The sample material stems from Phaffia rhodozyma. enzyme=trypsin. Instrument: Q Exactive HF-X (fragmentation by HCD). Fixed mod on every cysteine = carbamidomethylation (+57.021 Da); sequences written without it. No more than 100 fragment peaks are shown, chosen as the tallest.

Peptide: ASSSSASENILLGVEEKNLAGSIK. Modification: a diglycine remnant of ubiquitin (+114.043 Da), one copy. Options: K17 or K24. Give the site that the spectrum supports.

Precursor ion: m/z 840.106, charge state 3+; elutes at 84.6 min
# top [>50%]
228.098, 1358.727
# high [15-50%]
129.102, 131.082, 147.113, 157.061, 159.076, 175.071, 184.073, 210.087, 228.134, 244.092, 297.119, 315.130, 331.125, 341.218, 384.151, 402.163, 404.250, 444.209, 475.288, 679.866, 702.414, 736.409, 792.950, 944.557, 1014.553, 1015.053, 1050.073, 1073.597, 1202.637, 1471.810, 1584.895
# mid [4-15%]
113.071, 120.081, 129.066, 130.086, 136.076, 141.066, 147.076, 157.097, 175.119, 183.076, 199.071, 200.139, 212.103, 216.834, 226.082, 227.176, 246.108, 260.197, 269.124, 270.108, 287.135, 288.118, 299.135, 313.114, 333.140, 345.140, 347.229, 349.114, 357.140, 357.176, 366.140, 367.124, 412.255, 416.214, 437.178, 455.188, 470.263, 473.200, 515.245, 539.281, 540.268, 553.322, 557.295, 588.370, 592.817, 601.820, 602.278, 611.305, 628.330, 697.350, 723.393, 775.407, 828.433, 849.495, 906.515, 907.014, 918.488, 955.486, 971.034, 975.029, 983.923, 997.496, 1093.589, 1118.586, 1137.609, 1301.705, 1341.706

Localized to K17: ASSSSASENILLGVEEK[+114.0429]NLAGSIK. Agreement with y1 at 147.113, y4 at 404.250 and y5 at 475.288 is found for K17 but not for K24.

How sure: very high
Assigned peaks:
* 1358.73 = y12
* 228.10 = b3-H2O
* 159.08 = b2
* 1202.64 = y10
* 1471.81 = y13
* 404.25 = y4
* 315.13 = b4-H2O
* 131.08 = a2
* 1015.05 = y18 2+ isotope
* 1584.90 = y14
* 475.29 = y5
* 244.09 = internal EN
* 702.41 = y7
* 792.95 = y14 2+
* 341.22 = internal NIL
* 1073.60 = y9
* 1014.55 = y18 2+
* 157.06 = internal SS-H2O
* 331.13 = internal SEN
* 736.41 = y13 2+
* 129.10 = y1-H2O
* 147.11 = y1
* 228.13 = internal NI
* 444.21 = internal SENI
* 679.87 = y12 2+
* 402.16 = b5-H2O
* 944.56 = y8
* 175.07 = internal SS
* 1050.07 = y19 2+
* 1301.71 = y11
* 226.08 = internal EN-H2O
* 147.08 = internal SS-CO
* 588.37 = y6
* 1093.59 = y20 2+
* 907.01 = y16 2+ isotope
* 270.11 = internal ASE-H2O
* 971.03 = y17 2+
* 260.20 = y2
* 141.07 = b2-H2O
* 357.18 = internal ENI
* 592.82 = y10-H2O 2+
* 473.20 = b6-H2O
* 246.11 = b3
* 130.09 = y1-NH3
* 200.14 = internal NI-CO
* 849.50 = y15 2+
* 906.52 = y16 2+
* 288.12 = internal ASE
* 347.23 = y3
* 129.07 = internal AG
* 157.10 = internal GV
* 227.18 = internal IL
* 601.82 = y10 2+
* 313.11 = internal SEN-H2O
* 333.14 = b4
* 1341.71 = y12-NH3
* 470.26 = internal ENIL